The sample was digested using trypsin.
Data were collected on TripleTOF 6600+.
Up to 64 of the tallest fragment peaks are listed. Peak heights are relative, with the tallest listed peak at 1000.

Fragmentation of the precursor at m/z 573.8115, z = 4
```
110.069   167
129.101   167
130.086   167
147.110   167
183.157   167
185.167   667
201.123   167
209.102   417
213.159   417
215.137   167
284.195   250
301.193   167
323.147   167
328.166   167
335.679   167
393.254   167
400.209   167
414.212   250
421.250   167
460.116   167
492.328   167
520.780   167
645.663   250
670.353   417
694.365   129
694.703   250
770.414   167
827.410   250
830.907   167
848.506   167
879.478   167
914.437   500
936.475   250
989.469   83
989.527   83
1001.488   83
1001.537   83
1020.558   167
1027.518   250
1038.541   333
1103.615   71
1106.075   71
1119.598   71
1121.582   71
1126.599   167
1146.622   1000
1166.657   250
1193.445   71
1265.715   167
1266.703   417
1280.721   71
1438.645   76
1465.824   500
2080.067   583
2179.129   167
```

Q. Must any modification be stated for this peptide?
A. No, none to report.

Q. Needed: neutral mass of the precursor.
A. 2291.217 Da, where the mass equals 4 times (m/z − 1.00728).

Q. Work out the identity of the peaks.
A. 147.110 [y1 +K]; 393.254 [y3 +FV]; 1038.541 [y9]; 1166.657 [y10 +K]; 1265.715 [y11 +V]; 1465.824 [y13 +SI]; 879.478 [y15++ +YE]; 936.475 [y16++ +N]; 670.353 [y17+++ +H]; 2080.067 [y18 +A]; 2179.129 [y19 +V]; 213.159 [b2 +LV]; 284.195 [b3 +A]; 421.250 [b4 +H]; 827.410 [b7 +NYE]; 414.212 [b7++]; 914.437 [b8 +S]; 1027.518 [b9 +I]; 1126.599 [b10 +V]; 129.101 [y1-H2O]; 130.086 [y1-NH3]; 185.167 [a2]; 201.123 [SI internal]; 209.102 [AH internal]; 323.147 [AHN internal]; 110.069 [immonium H]

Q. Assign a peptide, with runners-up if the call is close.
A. LVAHNYESIVKDTSKDVFVK (near certain)

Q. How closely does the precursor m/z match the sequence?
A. Against the calculated m/z of 573.8113, the error is +0.3 ppm.

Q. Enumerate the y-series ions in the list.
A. y1, y3, y9, y10, y11, y13, y15, y16, y17, y18 and y19.

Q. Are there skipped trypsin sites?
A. The missed-cleavage count is 2, with no cut after K11 and K15.